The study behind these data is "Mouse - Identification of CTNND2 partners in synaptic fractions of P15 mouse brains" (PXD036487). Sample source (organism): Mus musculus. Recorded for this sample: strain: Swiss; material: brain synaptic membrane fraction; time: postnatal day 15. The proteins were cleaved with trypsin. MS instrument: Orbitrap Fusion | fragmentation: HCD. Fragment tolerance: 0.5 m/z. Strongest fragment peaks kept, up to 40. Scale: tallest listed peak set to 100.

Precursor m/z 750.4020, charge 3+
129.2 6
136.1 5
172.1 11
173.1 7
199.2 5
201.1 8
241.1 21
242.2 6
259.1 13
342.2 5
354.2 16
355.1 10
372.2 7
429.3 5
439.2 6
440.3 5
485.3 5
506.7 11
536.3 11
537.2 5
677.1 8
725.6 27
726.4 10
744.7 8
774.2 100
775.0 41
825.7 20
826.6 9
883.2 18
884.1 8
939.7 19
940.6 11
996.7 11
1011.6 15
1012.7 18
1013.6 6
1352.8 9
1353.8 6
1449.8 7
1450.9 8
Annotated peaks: 1011.6: y(9)+ | 506.7: y(9)++ | 1352.8: y(12)+ +PED | 677.1: y(12)++ | 1449.8: y(13)+ +P | 725.6: y(13)++ | 774.2: y(14)++ +P | 825.7: y(15)++ +C | 883.2: y(16)++ +D | 939.7: y(17)++ +L | 172.1: b(2)+ +NG | 259.1: b(3)+ +S | 372.2: b(4)+ +L | 485.3: b(5)+ +L | 129.2: y(1)-H2O+ | 241.1: b(3)-H2O+ | 354.2: b(4)-H2O+ | 744.7: precursor-H2O+++ | 1353.8: y(12)+ isotope | 1450.9: y(13)+ isotope
Possible sequences:
- NGSLLDCPPPEDPTIAQLLKK (high)
Modified residues: none | Formula: C99H165N25O32S | Calculated mass: 2248.1773 Da | Precursor mass error: +3.0 ppm | Backbone bonds with an ion: 9 of 20 | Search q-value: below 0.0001 | From protein: Phosphoinositide 3-kinase regulatory subunit 4 (Pik3r4, Q8VD65) | Observed mass: 2248.184 Da | Stretches of unproven order: N1-G2, P10-D12, P13-K21